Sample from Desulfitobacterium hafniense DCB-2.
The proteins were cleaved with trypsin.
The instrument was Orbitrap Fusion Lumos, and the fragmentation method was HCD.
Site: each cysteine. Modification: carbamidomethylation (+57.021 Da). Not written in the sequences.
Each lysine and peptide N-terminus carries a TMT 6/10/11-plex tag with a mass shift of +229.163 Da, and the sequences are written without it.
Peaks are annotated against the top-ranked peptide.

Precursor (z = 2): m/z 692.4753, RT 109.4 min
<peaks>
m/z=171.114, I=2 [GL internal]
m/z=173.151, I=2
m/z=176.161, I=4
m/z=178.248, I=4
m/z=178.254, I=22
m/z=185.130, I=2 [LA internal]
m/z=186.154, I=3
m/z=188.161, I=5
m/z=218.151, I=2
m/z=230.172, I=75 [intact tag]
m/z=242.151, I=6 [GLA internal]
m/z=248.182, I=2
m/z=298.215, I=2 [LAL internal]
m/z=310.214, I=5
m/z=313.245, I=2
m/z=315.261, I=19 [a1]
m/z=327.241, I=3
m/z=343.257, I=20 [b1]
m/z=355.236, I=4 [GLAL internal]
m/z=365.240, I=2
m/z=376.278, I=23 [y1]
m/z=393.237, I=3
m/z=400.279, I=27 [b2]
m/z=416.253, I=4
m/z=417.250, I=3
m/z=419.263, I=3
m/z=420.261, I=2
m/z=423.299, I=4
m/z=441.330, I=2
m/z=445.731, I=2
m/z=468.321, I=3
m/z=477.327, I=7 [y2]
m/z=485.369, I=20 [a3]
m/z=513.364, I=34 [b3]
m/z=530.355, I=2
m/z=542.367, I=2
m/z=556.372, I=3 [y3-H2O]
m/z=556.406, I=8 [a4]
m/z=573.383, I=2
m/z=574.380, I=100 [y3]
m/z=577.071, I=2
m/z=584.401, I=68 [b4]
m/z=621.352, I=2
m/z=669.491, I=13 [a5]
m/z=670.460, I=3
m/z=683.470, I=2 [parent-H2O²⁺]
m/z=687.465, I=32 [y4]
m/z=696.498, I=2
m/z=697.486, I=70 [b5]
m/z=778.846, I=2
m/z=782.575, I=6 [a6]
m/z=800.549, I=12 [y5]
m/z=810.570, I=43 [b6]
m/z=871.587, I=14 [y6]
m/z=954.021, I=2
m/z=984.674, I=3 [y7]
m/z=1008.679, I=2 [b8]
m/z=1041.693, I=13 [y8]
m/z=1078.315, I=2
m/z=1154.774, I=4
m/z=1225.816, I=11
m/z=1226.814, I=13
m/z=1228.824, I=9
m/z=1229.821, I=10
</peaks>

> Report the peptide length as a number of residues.
A total of 9 residues.

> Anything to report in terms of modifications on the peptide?
No, nothing to report.

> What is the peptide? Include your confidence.
LGLALLPTK [confident]

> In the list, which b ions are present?
b1, b2, b3, b4, b5, b6 and b8.